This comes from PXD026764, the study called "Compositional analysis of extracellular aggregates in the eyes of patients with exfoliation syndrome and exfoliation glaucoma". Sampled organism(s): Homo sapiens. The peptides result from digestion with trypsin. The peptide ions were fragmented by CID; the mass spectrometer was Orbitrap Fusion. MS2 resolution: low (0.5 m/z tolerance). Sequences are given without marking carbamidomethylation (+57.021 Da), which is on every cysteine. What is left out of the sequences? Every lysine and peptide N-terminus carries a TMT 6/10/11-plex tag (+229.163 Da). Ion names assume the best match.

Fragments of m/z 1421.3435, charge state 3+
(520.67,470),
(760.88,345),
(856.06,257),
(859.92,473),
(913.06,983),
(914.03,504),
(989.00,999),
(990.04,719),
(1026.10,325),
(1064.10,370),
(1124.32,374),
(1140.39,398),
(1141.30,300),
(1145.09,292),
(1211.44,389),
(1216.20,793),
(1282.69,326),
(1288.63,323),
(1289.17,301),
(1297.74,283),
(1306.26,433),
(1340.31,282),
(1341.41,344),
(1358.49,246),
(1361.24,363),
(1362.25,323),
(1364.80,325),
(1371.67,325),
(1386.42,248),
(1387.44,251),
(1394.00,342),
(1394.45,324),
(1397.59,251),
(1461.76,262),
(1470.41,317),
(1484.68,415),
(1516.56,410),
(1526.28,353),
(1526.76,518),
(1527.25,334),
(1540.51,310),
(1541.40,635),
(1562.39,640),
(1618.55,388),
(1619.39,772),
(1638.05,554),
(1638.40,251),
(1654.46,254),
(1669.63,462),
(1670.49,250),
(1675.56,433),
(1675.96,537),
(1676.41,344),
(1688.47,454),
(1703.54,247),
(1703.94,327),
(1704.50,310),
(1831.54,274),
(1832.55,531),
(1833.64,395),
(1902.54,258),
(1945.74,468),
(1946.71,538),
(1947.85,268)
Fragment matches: 989.00 (b6+); 913.06 (y9+); 990.04 (b6+ M+1); 1946.71 (y18+ M+1); 1832.55 (y17+); 914.03 (y9+ M+1); 859.92 (b5+); 1945.74 (y18+); 1669.63 (y16+); 1675.56 (b26++); 1306.26 (b9+); 1140.39 (y11+); 1833.64 (y17+ M+1); 1211.44 (y12+); 1618.55 (b25++); 1361.24 (b20++); 1526.28 (b23++); 760.88 (b4+); 1703.94 (b27++); 1026.10 (y10+); 1540.51 (y15+); 1141.30 (y11+ M+1); 1340.31 (y13+); 1461.76 (b22++); 856.06 (y8+); 1397.59 (y25++ or b21++)
Candidate peptides:
#1 QCNEVEPGYYFATLDHYLYEAEEANLGPGVSIVER [0.90]
PTMs: only the fixed ones
Mass error: -1.6 ppm
Intensity explained: 45%
Bonds covered: 14 of 34
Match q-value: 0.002
Taxon: Homo sapiens
Neutral mass: 4261.009 Da
Residues the ladder does not order: Q1-E4, P7-Y9, Y10-Y17, A21-E22, P28-R35